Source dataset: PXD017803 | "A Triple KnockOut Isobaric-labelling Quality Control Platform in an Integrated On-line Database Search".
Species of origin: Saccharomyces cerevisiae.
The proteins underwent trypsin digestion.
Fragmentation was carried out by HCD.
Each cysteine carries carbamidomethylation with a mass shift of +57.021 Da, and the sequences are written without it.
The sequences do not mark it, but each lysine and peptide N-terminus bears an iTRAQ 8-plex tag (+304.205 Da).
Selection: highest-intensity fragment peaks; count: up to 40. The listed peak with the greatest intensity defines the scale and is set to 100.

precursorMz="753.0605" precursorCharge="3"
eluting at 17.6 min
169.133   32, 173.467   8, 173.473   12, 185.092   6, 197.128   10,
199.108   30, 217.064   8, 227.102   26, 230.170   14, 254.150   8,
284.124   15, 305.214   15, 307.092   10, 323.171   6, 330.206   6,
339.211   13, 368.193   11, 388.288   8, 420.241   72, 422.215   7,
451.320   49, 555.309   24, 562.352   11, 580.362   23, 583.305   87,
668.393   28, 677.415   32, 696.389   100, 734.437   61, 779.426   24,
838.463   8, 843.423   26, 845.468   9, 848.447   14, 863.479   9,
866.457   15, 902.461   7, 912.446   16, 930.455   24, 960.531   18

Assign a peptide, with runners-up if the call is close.
DYIM[+15.9949]SPVGNPEGPEK
Posterior probability: 0.99

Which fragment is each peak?
169.133 int PV-CO | 185.092 int SP | 197.128 int PV | 199.108 int PE-CO | 227.102 int PE | 254.150 int PVG | 284.124 int PEG | 305.214 whole tag | 330.206 y3-H2O++ | 339.211 y3++ | 368.193 int PVGN | 420.241 b1 | 451.320 y1 | 555.309 a2 | 562.352 y2-H2O | 580.362 y2 | 583.305 b2 | 668.393 a3 | 677.415 y3 | 696.389 b3 | 734.437 y4 | 779.426 b4-CH4SO | 843.423 b4 | 845.468 y5-H2O | 863.479 y5 | 866.457 b5-CH4SO | 902.461 a5 | 912.446 b5-H2O | 930.455 b5 | 960.531 y6

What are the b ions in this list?
b1, b2, b3, b4 and b5.

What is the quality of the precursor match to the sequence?
Theory gives m/z 753.0592; the error is then +1.7 ppm.

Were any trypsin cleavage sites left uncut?
None.